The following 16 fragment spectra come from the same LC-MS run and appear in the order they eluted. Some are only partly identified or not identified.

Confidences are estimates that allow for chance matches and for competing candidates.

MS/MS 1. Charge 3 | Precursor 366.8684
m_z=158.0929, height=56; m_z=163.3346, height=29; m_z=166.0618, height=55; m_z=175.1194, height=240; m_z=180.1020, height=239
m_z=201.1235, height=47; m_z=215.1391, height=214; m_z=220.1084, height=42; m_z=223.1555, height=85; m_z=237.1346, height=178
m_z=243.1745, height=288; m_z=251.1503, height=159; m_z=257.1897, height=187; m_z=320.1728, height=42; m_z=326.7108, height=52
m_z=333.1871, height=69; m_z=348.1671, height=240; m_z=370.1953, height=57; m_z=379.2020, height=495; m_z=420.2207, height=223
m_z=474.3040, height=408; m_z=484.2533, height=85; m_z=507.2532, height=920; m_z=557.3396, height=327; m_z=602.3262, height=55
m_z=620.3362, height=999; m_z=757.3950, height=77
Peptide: LEVHLSSGTR
How sure: near certain, 99%
Ions assigned: 158.0929 = y1-NH3, 175.1194 = y1, 201.1235 = int(LS), 215.1391 = a2, 223.1555 = int(HL-CO), 237.1346 = int(VH), 251.1503 = int(HL), 333.1871 = y3, 370.1953 = y7-H2O++, 379.2020 = y7++, 420.2207 = y4, 484.2533 = y9-H2O++, 507.2532 = y5, 602.3262 = y6-H2O, 620.3362 = y6, 757.3950 = y7

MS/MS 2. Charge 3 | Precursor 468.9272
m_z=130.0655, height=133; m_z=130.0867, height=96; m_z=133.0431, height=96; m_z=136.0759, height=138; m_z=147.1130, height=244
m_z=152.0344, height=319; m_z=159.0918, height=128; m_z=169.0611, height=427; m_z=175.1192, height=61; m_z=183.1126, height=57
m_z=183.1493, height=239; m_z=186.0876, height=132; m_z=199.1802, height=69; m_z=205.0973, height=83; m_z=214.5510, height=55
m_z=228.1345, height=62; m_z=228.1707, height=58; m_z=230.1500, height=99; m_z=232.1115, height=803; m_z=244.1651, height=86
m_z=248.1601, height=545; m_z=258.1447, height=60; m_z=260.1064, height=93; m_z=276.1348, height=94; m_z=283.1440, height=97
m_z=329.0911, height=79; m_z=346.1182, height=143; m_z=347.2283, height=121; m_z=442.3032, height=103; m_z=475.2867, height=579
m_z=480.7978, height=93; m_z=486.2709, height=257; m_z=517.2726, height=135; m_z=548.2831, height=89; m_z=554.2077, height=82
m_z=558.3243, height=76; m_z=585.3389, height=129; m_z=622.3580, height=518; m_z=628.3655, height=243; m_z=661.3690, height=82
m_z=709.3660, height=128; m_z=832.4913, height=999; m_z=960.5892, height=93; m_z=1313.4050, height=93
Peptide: GQC(cam)VKPLFGAVTK
How sure: near certain, 99%
Ions assigned: 130.0867 = y1-NH3, 133.0431 = immonium C(cam), 147.1130 = y1, 169.0611 = b2-NH3, 186.0876 = b2, 205.0973 = int(FG), 228.1345 = int(GAV), 228.1707 = int(VK), 230.1500 = y2-H2O, 232.1115 = int(C(cam)V-CO), 248.1601 = y2, 260.1064 = int(C(cam)V), 276.1348 = int(FGA), 329.0911 = b3-NH3, 346.1182 = b3, 347.2283 = y3, 475.2867 = y5, 480.7978 = y9++, 486.2709 = int(PLFGA), 585.3389 = int(PLFGAV), 622.3580 = y6, 832.4913 = y8, 960.5892 = y9

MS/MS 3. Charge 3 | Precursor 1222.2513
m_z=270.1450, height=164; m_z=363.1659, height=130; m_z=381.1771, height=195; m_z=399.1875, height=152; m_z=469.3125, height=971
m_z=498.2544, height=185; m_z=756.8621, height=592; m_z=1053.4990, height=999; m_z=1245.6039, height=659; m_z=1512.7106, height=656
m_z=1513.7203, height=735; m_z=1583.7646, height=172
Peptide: EVSTVSESVQEPLSSPPQEAAPEEEQSQSEPPKK
How sure: toss-up, 60%
Could also be: something unlisted [toss-up, 40%]
Ions assigned: 399.1875 = b4-H2O, 469.3125 = y4, 498.2544 = b5-H2O, 756.8621 = y13++, 1053.4990 = y19++, 1245.6039 = y23++, 1512.7106 = y13, 1513.7203 = y13 isotope, 1583.7646 = y14

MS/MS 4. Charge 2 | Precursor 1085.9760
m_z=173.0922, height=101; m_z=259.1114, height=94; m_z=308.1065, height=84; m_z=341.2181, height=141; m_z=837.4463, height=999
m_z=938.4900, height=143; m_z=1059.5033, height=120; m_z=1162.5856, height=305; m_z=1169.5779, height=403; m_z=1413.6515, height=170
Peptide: TAMFC(cam)FDEGSSTPGPTSGPPK
How sure: very likely, 90%
Ions assigned: 173.0922 = b2, 308.1065 = int(FC(cam)), 341.2181 = y3, 837.4463 = y9, 938.4900 = y10, 1169.5779 = y13, 1413.6515 = y15

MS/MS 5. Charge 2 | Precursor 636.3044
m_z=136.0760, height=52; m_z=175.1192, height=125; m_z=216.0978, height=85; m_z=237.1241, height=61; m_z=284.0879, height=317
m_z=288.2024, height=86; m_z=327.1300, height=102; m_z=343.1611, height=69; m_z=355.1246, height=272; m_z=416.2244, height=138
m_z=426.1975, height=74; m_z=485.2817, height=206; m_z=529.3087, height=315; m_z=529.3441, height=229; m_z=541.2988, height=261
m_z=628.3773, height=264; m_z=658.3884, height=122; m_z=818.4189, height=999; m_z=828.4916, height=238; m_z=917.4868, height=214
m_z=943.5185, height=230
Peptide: (pyro)-QDGAVC(cam)ELQIR
How sure: near certain, 99%
Ions assigned: 175.1192 = y1, 284.0879 = b3, 288.2024 = y2, 327.1300 = a4, 343.1611 = int(DGAV), 355.1246 = b4, 529.3441 = y4, 658.3884 = y5, 818.4189 = y6, 917.4868 = y7

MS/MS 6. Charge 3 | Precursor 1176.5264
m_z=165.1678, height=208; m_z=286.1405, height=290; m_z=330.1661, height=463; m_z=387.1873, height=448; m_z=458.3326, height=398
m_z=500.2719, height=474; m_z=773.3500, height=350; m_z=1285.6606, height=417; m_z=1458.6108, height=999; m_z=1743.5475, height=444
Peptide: LTDVAIEDSGEYM(ox)C(cam)EAQNEAGSDHC(cam)TGIVIVK
How sure: toss-up, 60%
Could also be: something unlisted [toss-up, 40%]
Ions assigned: 286.1405 = int(DVA), 330.1661 = b3, 387.1873 = int(TDVA), 458.3326 = y4, 500.2719 = b5, 1285.6606 = y12

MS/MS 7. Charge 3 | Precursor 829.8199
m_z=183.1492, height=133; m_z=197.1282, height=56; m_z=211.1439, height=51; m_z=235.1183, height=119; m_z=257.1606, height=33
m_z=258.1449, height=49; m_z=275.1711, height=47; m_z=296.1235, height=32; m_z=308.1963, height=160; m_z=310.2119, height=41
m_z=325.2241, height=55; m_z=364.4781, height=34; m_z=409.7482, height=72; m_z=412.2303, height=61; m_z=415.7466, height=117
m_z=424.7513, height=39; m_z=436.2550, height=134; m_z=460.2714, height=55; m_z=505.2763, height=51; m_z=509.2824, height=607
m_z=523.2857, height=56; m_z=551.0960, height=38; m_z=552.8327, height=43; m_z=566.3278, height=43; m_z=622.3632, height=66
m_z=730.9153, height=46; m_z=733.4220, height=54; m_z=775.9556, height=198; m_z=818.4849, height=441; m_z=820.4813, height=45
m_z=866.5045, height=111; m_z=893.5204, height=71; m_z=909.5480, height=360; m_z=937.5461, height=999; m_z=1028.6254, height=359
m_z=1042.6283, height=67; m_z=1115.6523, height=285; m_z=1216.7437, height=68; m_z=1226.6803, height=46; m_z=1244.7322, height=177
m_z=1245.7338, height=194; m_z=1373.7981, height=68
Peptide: RPIPISTTAPPIQSPLPVIPHQK
How sure: near certain, 99%
Ions assigned: 183.1492 = int(PI-CO), 197.1282 = int(PV), 211.1439 = int(PI), 235.1183 = int(PH), 257.1606 = y2-H2O, 258.1449 = y2-NH3, 275.1711 = y2, 308.1963 = int(PIP), 310.2119 = int(LPV), 409.7482 = y7++, 412.2303 = y3, 424.7513 = b8-H2O++, 436.2550 = int(PPIQ), 460.2714 = b9-H2O++, 509.2824 = y4, 523.2857 = int(PPIQS), 566.3278 = b11++, 622.3632 = y5, 775.9556 = y14++, 818.4849 = y7, 866.5045 = b8, 909.5480 = a9, 937.5461 = b9, 1028.6254 = y9, 1115.6523 = y10, 1216.7437 = a12, 1226.6803 = y11-NH3, 1244.7322 = b12, 1245.7338 = b12 isotope

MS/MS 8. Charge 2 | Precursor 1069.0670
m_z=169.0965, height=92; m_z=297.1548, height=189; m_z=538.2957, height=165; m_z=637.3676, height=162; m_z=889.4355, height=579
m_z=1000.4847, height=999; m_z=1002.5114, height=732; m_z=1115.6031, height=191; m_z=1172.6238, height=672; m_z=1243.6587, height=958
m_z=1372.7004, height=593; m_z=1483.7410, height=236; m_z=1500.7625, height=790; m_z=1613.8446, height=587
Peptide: VPAQQLQEAGILSQEELQR
How sure: very likely, 90%
Ions assigned: 169.0965 = int(PA), 297.1548 = int(PAQ), 538.2957 = int(PAQQL), 637.3676 = b6, 889.4355 = y7, 1002.5114 = y8, 1115.6031 = y9, 1172.6238 = y10, 1243.6587 = y11, 1372.7004 = y12, 1483.7410 = y13-NH3, 1500.7625 = y13, 1613.8446 = y14

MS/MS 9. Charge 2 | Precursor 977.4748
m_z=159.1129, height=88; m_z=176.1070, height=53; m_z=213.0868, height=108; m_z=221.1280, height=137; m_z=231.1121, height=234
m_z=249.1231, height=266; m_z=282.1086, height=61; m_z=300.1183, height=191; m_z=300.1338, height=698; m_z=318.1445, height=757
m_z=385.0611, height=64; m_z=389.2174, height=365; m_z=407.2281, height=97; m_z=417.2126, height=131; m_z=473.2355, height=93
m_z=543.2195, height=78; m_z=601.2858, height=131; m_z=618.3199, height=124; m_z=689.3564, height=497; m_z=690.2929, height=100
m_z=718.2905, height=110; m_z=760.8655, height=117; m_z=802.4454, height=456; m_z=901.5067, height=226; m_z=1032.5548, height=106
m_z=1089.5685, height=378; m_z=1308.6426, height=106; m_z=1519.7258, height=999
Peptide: FTSVPDSMGMVLAQQNTK
How sure: very likely, 90%
Ions assigned: 213.0868 = int(PD), 221.1280 = a2, 231.1121 = b2-H2O, 249.1231 = b2, 282.1086 = int(PDS-H2O), 300.1183 = int(PDS), 318.1445 = b3-H2O, 417.2126 = b4-H2O, 473.2355 = y4-NH3, 601.2858 = y5-NH3, 618.3199 = y5, 689.3564 = y6, 802.4454 = y7, 901.5067 = y8, 1032.5548 = y9, 1089.5685 = y10, 1519.7258 = y14

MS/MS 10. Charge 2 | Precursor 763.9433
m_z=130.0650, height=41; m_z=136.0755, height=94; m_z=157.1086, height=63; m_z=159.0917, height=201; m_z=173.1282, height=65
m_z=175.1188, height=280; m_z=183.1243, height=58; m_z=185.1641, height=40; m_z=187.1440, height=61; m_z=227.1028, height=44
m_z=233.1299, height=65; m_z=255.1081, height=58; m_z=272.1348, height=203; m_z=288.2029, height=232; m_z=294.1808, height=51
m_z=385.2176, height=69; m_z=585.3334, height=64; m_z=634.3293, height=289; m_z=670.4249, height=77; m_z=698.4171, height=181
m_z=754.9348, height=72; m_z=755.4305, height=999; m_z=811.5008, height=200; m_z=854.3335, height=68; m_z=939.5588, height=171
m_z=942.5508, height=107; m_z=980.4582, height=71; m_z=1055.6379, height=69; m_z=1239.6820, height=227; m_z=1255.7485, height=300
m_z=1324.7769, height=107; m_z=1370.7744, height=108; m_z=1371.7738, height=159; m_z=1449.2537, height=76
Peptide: RDSLLIIQWNIR
How sure: near certain, 99%
Ions assigned: 157.1086 = y1-H2O, 159.0917 = immonium W, 175.1188 = y1, 255.1081 = b2-NH3, 272.1348 = b2, 288.2029 = y2, 385.2176 = y3-NH3, 585.3334 = b5, 670.4249 = a6, 698.4171 = b6, 754.9348 = prec-H2O++, 755.4305 = prec-NH3++, 811.5008 = b7, 939.5588 = b8, 942.5508 = y7, 1055.6379 = y8, 1239.6820 = b10, 1255.7485 = y10, 1370.7744 = y11, 1371.7738 = y11 isotope

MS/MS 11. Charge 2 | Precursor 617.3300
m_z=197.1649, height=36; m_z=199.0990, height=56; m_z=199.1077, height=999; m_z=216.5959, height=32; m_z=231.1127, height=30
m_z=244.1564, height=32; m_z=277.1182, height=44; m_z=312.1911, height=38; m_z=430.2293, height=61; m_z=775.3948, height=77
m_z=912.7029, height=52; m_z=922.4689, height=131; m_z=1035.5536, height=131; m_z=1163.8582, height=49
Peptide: TPLHMTALHGR
How sure: toss-up, 60%
Could also be: something unlisted [toss-up, 40%]
Ions assigned: 199.1077 = b2, 312.1911 = b3, 922.4689 = y8, 1035.5536 = y9

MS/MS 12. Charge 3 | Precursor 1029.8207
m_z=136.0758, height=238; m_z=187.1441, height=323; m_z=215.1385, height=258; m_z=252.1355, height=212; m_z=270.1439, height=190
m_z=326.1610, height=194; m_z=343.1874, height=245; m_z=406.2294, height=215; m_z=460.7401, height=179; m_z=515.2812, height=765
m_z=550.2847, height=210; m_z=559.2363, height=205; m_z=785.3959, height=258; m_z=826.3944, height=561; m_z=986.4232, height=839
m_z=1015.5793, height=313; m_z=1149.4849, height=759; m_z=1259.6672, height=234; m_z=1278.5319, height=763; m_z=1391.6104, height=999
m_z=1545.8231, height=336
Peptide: WRPPDQIGAAGLDGYVLEYC(cam)FEGSTSAK
How sure: very likely, 90%
Ions assigned: 136.0758 = immonium Y, 326.1610 = b2-NH3, 343.1874 = b2, 406.2294 = y4, 550.2847 = y6, 826.3944 = y8, 986.4232 = y9, 1149.4849 = y10, 1278.5319 = y11, 1391.6104 = y12

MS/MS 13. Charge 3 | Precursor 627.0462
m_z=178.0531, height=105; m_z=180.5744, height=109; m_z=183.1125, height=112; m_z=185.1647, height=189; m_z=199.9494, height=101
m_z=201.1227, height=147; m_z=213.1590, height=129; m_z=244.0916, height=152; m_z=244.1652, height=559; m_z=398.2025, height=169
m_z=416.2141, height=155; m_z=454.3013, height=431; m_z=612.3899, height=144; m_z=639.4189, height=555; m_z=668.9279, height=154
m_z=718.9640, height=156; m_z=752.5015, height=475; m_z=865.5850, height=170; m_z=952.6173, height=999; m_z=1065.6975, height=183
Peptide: AGDSIVLSAISILGKPLPK
How sure: near certain, 99%
Ions assigned: 183.1125 = int(SI-H2O), 185.1647 = int(IV-CO), 201.1227 = int(SI), 213.1590 = int(IV), 244.0916 = b3, 244.1652 = y2, 454.3013 = y4, 612.3899 = y12++, 639.4189 = y6, 668.9279 = y13++, 752.5015 = y7, 865.5850 = y8, 952.6173 = y9, 1065.6975 = y10

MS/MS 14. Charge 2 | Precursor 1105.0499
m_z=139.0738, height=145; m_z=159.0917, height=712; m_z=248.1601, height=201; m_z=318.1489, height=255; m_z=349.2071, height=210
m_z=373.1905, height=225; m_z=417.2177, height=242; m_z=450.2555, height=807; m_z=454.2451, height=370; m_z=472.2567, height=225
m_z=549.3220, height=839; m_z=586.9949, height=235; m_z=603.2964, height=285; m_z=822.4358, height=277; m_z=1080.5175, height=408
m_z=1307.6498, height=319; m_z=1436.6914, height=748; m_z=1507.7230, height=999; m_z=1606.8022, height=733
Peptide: VVWSMVAENLEEC(cam)IVTTTK
How sure: near certain, 99%
Ions assigned: 159.0917 = immonium W, 248.1601 = y2, 318.1489 = int(SMV), 349.2071 = y3, 373.1905 = int(C(cam)IV), 450.2555 = y4, 454.2451 = b4-H2O, 472.2567 = b4, 549.3220 = y5, 603.2964 = b5, 822.4358 = y7, 1080.5175 = y9, 1307.6498 = y11, 1436.6914 = y12, 1507.7230 = y13, 1606.8022 = y14

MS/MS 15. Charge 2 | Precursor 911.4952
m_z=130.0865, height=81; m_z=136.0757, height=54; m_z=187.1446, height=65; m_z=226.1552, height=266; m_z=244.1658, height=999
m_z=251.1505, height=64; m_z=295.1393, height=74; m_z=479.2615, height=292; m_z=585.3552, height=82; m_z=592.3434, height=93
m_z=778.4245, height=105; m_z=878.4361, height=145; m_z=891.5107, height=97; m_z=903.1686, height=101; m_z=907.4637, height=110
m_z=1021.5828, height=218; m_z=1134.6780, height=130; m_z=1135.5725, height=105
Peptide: AGTTLDEIWLHILDPK
How sure: very likely, 90%
Ions assigned: 130.0865 = y1-NH3, 226.1552 = y2-H2O, 244.1658 = y2, 251.1505 = int(LH), 479.2615 = int(HILD), 585.3552 = y5, 1021.5828 = y8, 1134.6780 = y9

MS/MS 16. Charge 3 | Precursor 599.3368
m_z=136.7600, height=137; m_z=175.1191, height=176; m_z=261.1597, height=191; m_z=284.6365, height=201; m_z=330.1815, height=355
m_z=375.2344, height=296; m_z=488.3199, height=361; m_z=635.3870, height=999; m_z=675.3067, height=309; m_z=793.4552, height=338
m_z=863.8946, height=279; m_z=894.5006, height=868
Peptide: VTFLAGDVVTSAFLTVR
How sure: very likely, 90%
Ions assigned: 175.1191 = y1, 261.1597 = int(FL), 330.1815 = b3-H2O, 375.2344 = y3, 488.3199 = y4, 635.3870 = y5, 793.4552 = y7, 894.5006 = y8

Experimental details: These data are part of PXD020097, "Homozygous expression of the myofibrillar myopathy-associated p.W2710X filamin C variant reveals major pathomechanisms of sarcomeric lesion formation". The sample is from Mus musculus. Recorded for this sample: material: soleus muscle fiber sarcoplasm, laser-microdissected; extract: tryptic digest. The digest was prepared with trypsin. Spectra from Q Exactive.